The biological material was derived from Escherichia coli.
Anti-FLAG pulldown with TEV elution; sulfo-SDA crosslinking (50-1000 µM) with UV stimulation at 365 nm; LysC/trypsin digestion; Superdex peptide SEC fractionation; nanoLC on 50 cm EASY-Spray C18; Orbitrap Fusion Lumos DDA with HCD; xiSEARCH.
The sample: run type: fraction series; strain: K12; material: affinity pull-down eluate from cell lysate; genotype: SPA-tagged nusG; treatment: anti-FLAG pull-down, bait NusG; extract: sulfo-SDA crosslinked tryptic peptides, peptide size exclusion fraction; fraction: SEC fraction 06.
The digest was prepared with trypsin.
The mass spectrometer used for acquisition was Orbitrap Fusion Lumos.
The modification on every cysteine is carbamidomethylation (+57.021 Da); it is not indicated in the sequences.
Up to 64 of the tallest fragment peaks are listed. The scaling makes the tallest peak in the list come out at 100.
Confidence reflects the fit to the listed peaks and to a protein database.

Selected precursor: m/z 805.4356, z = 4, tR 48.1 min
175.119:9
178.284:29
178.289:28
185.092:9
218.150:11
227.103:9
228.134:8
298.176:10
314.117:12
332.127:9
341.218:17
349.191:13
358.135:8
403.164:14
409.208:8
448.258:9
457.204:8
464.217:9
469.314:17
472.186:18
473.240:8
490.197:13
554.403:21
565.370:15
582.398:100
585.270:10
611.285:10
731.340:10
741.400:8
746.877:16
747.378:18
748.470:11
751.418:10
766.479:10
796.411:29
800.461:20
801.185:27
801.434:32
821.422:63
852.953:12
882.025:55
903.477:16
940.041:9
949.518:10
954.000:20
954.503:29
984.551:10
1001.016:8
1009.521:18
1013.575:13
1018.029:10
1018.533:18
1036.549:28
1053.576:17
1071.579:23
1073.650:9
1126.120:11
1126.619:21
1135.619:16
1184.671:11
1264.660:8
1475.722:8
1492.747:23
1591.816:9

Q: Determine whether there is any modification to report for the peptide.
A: Yes, as follows: oxidation on M8.

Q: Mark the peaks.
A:
  218.150 y2
  349.191 y3
  464.217 y4
  611.285 y5
  821.422 y7
  949.518 y8
  1036.549 y9
  1135.619 y10
  1264.660 y11
  1492.747 y13
  746.877 y13^2
  1591.816 y14
  796.411 y14^2
  852.953 y15^2
  903.477 y16^2
  954.000 y17^2
  1018.029 y18^2
  469.314 b4
  582.398 b5
  766.479 b7
  984.551 b9
  1071.579 b10
  1184.671 b11
  1018.533 y9-H2O
  1475.722 y13-NH3
  1009.521 y18-NH3^2
  565.370 b5-NH3
  748.470 b7-H2O
  448.258 b8-H2O^2
  1053.576 b10-H2O
  554.403 a5
  801.185 parent-NH3^4
  185.092 internal-PS
  228.134 internal-LN
  298.176 internal-IPS
  314.117 internal-PSM[Oxidation]-H2O
  332.127 internal-PSM[Oxidation]
  341.218 internal-LNL
  358.135 internal-NNE
  403.164 internal-PSM[Oxidation]A
  457.204 internal-VNNE
  473.240 internal-PLFD
  490.197 internal-PSM[Oxidation]AS
  747.378 y13^2 iso1
  801.434 parent-NH3^4 iso1
  954.503 y17^2 iso1

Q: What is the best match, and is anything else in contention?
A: KLNLIPSM[Oxidation]ASIQTTLVNNEVSKPLFDMAK
Reliability: firm, 99%

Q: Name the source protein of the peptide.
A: Protein YdgA (ydgA, P77804), residues 108 to 136.

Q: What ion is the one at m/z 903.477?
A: The ion at m/z 903.477 is y16^2, corresponding to the last 16 residues (TLVNNEVSKPLFDMAK), charge 2+.

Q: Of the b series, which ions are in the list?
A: b4, b5, b7, b9, b10 and b11.